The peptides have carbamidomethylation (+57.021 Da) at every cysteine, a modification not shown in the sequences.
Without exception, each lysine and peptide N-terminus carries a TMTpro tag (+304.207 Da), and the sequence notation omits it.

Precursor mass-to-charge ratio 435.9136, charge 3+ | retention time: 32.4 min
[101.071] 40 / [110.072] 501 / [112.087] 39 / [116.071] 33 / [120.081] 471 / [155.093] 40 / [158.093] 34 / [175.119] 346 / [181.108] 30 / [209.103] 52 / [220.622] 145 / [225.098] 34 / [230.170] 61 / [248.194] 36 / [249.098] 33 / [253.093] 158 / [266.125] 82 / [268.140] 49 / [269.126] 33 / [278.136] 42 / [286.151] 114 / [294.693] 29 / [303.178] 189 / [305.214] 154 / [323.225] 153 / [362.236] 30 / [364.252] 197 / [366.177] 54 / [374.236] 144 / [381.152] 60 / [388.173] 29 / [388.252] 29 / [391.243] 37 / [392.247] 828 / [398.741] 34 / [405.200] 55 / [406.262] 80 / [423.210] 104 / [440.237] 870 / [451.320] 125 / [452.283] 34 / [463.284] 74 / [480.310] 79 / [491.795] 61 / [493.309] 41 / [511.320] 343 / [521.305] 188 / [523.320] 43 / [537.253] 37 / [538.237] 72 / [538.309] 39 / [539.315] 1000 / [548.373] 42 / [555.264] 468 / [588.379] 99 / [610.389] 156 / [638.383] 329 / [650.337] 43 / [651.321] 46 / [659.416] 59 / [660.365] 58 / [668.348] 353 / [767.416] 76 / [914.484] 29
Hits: {"SFVIDHQR": 0.99}
Mods: only the fixed ones
Molecular formula: C52[13C]7H93N15[15N]2O16
Precursor mass error: +2.1 ppm
Intensity explained: 81%
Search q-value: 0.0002
Taxon: Homo sapiens
Measured neutral mass: 1304.719 Da
Stretches of unproven order: none
Peak labels: 101.071: immonium Q; 110.072: immonium H; 112.087: immonium R-NH3; 120.081: immonium F; 158.093: y1-NH3; 175.119: y1; 220.622: y3(2+); 225.098: internal DH-CO; 253.093: internal DH; 266.125: internal HQ; 278.136: y4(2+); 286.151: y2-NH3; 303.178: y2; 305.214: intact tag; 364.252: a1; 366.177: internal IDH; 381.152: internal DHQ; 392.247: b1; 423.210: y3-NH3; 440.237: y3; 511.320: a2; 521.305: b2-H2O; 537.253: y4-H2O; 538.237: y4-NH3; 539.315: b2; 555.264: y4; 610.389: a3; 638.383: b3; 650.337: y5-H2O; 651.321: y5-NH3; 668.348: y5; 767.416: y6; 914.484: y7

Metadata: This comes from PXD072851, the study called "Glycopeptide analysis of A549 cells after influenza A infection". Conditions of this sample: organism: Homo sapiens; influenza A virus; strain: A549; material: cells; fraction: F14. The protein sample was treated with trypsin for digestion. Fragment ions were generated by HCD.